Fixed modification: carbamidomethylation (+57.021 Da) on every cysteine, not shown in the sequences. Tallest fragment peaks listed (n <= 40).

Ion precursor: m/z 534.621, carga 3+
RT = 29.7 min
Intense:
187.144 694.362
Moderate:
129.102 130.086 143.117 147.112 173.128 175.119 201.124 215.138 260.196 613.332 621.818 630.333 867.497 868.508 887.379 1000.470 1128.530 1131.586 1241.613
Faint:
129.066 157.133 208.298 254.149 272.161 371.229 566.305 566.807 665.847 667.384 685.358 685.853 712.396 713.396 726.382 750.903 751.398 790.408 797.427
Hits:
1. TLGAQTEDREIQLK (prob. 0.99)
Modifications: none; Molecular formula: C67H116N20O25; Theoretical neutral mass: 1600.8420 Da; Matched intensity: 70%; Backbone bonds with an ion: 7 of 13; Neutral mass: 1600.841 Da
Labelled peaks: 147.11 is y1 | 260.20 is y2 | 1131.59 is y9 | 566.31 is y9++ | 630.33 is y10++ | 665.85 is y11++ | 694.36 is y12++ | 750.90 is y13++ | 215.14 is b2 | 272.16 is b3 | 129.10 is y1-H2O | 130.09 is y1-NH3 | 371.23 is y3-NH3 | 621.82 is y10-NH3++ | 685.36 is y12-H2O++ | 685.85 is y12-NH3++ | 254.15 is b3-H2O | 187.14 is a2 | 129.07 is internal GA | 751.40 is y13++ 13C

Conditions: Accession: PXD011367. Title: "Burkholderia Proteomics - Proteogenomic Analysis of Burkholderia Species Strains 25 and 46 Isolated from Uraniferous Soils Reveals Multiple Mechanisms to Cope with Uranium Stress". This sample is of Burkholderia sp. H5.7(2011) origin. Sample details: strain: SRS-46; genome: SAMN08567954; material: cells; treatment: uranyl nitrate; dose: 1000 µM uranium; time: 1 day; medium: 4 M medium with 0.04% yeast extract. Enzyme: trypsin. Acquired on Q Exactive.